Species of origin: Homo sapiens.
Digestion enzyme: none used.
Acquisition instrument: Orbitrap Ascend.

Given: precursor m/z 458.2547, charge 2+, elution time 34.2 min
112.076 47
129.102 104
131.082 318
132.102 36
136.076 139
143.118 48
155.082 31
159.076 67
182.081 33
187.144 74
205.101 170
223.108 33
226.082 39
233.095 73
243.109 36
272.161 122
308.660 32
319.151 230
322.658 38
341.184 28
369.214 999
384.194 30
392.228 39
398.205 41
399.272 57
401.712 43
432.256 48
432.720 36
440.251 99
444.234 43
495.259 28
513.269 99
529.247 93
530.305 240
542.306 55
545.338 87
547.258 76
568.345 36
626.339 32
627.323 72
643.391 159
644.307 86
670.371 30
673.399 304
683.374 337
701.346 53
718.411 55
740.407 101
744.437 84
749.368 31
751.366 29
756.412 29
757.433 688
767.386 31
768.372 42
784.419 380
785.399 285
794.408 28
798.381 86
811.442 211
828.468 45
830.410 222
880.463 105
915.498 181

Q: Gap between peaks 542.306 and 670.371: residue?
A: Delta = 128.065; match: glutamine (Q) (residue mass 128.059).

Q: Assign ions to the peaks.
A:
132.10  y1
530.31  y4
643.39  y5
757.43  y6
828.47  y7
159.08  b2
542.31  b5
670.37  b6
740.41  y6-NH3
811.44  y7-NH3
767.39  b7-NH3
384.19  b7-NH3(2+)
131.08  a2
915.50  precursor

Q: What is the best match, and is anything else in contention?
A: SANIRQNL
Chance of being right: 0.99
Apparently also in the isolation window: MTDKAPPGV, 2+, precursor 458.23. Ions: b2 233.10, y3 272.16, y4 369.21, y5 440.25, b5 547.26, y6 568.35, b6 644.31, y7 683.37, y8 784.42, b8 798.38